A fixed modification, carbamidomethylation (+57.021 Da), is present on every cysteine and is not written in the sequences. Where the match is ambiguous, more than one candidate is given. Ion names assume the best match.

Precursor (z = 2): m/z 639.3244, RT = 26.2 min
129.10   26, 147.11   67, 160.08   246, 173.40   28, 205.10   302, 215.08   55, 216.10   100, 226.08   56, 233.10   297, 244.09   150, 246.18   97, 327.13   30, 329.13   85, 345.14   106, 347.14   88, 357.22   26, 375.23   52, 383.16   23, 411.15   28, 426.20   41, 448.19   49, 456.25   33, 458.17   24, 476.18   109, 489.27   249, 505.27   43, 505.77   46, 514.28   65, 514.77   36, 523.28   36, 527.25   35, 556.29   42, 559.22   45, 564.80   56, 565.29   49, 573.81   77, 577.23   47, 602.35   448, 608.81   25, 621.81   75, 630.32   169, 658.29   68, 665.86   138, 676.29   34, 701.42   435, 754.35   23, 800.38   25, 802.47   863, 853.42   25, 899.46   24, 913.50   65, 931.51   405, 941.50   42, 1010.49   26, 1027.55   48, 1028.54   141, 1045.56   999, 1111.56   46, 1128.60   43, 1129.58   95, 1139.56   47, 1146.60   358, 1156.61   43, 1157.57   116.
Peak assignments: 147.11 [y1 +K] | 246.18 [y2 +V] | 375.23 [y3 +E] | 489.27 [y4 +N] | 602.35 [y5 +I] | 701.42 [y6 +V] | 802.47 [y7 +T] | 931.51 [y8 +E] | 1045.56 [y9 +N] | 523.28 [y9^2] | 1146.60 [y10 +T] | 573.81 [y10^2] | 233.10 [b2 +MT] | 347.14 [b3 +N] | 476.18 [b4 +E] | 577.23 [b5 +T] | 676.29 [b6 +V] | 129.10 [y1-18] | 357.22 [y3-18] | 913.50 [y8-18] | 1027.55 [y9-18] | 1028.54 [y9-17] | 514.28 [y9-18^2] | 514.77 [y9-17^2] | 1128.60 [y10-18] | 1129.58 [y10-17] | 564.80 [y10-18^2] | 565.29 [y10-17^2] | 215.08 [b2-18] | 329.13 [b3-18] | 458.17 [b4-18] | 559.22 [b5-18] | 658.29 [b6-18] | 205.10 [a2] | 448.19 [a4] | 630.32 [parent-18^2] | 216.10 [int. TN] | 226.08 [int. NE-18] | 244.09 [int. NE] | 327.13 [int. TNE-18] | 345.14 [int. TNE] | 456.25 [int. VINE]
Leading candidate: MTNETVINEVK - almost certain
Mods: none; Elemental formula: C53H92N14O20S; Theoretical neutral mass: 1276.6333 Da; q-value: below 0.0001; Source protein: 2-isopropylmalate synthase (leuA1, A0A0D8FWY0); Observed mass: 1276.634 Da

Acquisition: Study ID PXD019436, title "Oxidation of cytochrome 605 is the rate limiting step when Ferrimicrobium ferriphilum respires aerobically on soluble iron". The sample is from Ferrimicrobium acidiphilum DSM 19497. Sample conditions: strain: DSM 19497; material: cells. Enzyme used for proteolysis: trypsin. Acquired on Orbitrap Fusion with HCD.